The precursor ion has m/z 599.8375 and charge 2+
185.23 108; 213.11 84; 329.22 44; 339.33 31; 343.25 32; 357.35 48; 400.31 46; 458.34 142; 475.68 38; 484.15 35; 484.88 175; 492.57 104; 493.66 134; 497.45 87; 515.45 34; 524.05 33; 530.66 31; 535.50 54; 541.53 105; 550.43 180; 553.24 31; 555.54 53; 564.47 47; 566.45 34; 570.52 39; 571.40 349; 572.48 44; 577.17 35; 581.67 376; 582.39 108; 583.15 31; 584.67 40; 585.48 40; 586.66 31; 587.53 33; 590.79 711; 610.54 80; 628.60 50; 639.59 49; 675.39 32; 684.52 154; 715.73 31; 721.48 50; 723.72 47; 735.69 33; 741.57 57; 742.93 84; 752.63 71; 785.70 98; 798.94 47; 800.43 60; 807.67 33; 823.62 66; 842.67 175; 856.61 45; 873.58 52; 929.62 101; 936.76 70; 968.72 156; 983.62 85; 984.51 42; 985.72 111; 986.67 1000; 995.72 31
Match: VIGSGTILDSAR(+10) - 99%
Mods: a heavy SILAC label on R12
Elemental formula: C44[13C]6H89N11[15N]4O18
Error: +1.0 ppm
Explained intensity: 59%
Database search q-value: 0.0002
Observed mass: 1197.660 Da
Order not fixed by the main ion series: S10-R12
Labelled peaks:
185.23 108 (y1 or a2); 213.11 84 (?); 329.22 44 (?); 339.33 31 (b4-H2O); 343.25 32 (y3); 357.35 48 (b4); 400.31 46 (?); 458.34 142 (y4); 475.68 38 (?); 484.15 35 (?); 484.88 175 (y10-H2O 2+); 492.57 104 (?); 493.66 134 (?); 497.45 87 (b6-H2O); 515.45 34 (b6); 524.05 33 (?); 530.66 31 (?); 535.50 54 (?); 541.53 105 (y11-H2O 2+); 550.43 180 (y11 2+); 553.24 31 (?); 555.54 53 (?); 564.47 47 (?); 566.45 34 (?); 570.52 39 (?); 571.40 349 (y5); 572.48 44 (y5 13C); 577.17 35 (?); 581.67 376 (?); 582.39 108 (?); 583.15 31 (?); 584.67 40 (?); 585.48 40 (?); 586.66 31 (?); 587.53 33 (?); 590.79 711 (precursor-H2O 2+); 610.54 80 (b7-H2O); 628.60 50 (b7); 639.59 49 (?); 675.39 32 (?); 684.52 154 (y6); 715.73 31 (?); 721.48 50 (?); 723.72 47 (?); 735.69 33 (?); 741.57 57 (b8); 742.93 84 (?); 752.63 71 (?); 785.70 98 (y7); 798.94 47 (?); 800.43 60 (?); 807.67 33 (?); 823.62 66 (?); 842.67 175 (y8); 856.61 45 (b9); 873.58 52 (?); 929.62 101 (y9); 936.76 70 (?); 968.72 156 (?); 983.62 85 (?); 984.51 42 (?); 985.72 111 (?); 986.67 1000 (y10); 995.72 31 (?)

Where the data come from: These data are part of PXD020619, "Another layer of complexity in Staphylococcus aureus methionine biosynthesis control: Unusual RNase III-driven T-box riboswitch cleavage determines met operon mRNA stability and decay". Sample: Staphylococcus aureus subsp. aureus str. Newman. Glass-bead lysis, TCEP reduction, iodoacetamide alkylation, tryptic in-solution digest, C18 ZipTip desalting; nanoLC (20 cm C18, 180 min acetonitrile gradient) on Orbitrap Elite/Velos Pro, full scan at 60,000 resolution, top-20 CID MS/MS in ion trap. Digestion was done with trypsin. Spectra were acquired by CID fragmentation. Fragment tolerance: 0.5 m/z.